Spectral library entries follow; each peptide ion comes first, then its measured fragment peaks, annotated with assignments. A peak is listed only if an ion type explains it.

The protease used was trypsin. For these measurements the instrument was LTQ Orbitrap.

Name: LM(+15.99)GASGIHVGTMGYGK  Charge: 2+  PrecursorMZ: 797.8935
	129.10 | 47 [y1-H2O]
	136.08 | 34 [imm(Y)]
	147.11 | 32 [y1]
	186.12 | 21 [y2-H2O]
	197.13 | 26 [b2-CH4SO]
	204.13 | 100 [y2]
	261.13 | 28 [b2]
	318.15 | 35 [b3]
	367.20 | 43 [y3]
	389.18 | 22 [b4]
	424.22 | 60 [y4]
	523.26 | 27 [y10-NH3(2+)]
	555.25 | 20 [y5]
	709.35 | 41 [y15-CH4SO(2+)]
	713.34 | 59 [y7]
	741.36 | 35 [y15(2+)]
	783.38 | 29 [b8]
	812.40 | 41 [y8]
	949.44 | 77 [y9]
	1119.56 | 26 [y11]
	1188.58 | 21 [y12-H2O]
	1206.59 | 48 [y12]
	1334.67 | 57 [y14]
Probability correct: 0.99

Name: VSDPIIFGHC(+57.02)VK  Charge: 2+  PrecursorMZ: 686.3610
	120.08 | 16 [imm(F)]
	129.10 | 24 [y1-H2O]
	147.11 | 24 [y1]
	326.17 | 23 [int. DPI]
	535.79 | 38 [y9(2+)]
	543.27 | 23 [y4]
	600.29 | 46 [y5]
	747.36 | 96 [y6]
	860.46 | 100 [y7]
	973.54 | 32 [y8]
	1070.59 | 57 [y9]
Probability correct: 0.99